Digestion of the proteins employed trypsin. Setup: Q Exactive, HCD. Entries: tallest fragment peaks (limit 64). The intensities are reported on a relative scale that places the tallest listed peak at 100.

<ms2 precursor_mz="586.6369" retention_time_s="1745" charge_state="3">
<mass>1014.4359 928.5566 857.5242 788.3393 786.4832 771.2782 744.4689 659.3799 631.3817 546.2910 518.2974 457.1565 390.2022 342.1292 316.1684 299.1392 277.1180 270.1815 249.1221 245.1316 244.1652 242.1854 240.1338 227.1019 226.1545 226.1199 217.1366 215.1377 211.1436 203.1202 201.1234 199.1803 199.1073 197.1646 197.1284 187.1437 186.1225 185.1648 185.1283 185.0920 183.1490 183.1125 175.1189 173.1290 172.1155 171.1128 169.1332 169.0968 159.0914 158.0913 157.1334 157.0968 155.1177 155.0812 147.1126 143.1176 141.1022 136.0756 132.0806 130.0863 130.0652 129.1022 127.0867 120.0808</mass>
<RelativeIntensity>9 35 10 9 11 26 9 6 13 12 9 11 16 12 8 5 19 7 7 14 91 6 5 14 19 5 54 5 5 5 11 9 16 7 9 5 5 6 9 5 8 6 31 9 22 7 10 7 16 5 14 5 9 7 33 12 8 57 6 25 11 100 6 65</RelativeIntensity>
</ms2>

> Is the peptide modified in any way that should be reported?
No modification to report.

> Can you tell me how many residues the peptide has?
15 residues in total.

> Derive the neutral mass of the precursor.
The m/z less the proton mass (1.00728), all multiplied by 3, is 1756.889 Da.

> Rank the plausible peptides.
1. IKFELLPEDDQADPK - 99%

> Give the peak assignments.
120.0808 is imm. F; 129.1022 is y1-H2O; 130.0863 is y1-NH3; 147.1126 is y1; 186.1225 is b3-H2O(2+); 226.1545 is y2-H2O; 242.1854 is b2; 244.1652 is y2; 342.1292 is internal-PED; 390.2022 is internal-FEL; 457.1565 is internal-PEDD; 518.2974 is b4; 631.3817 is b5; 744.4689 is b6; 788.3393 is y7; 1014.4359 is y9

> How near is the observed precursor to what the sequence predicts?
The mass error is +0.3 ppm, as the calculated m/z is 586.6367.

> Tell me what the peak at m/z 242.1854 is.
It is b2 at m/z 242.1854: the first 2 residues (IK), charge 1+.

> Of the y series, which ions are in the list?
y1, y2, y7 and y9.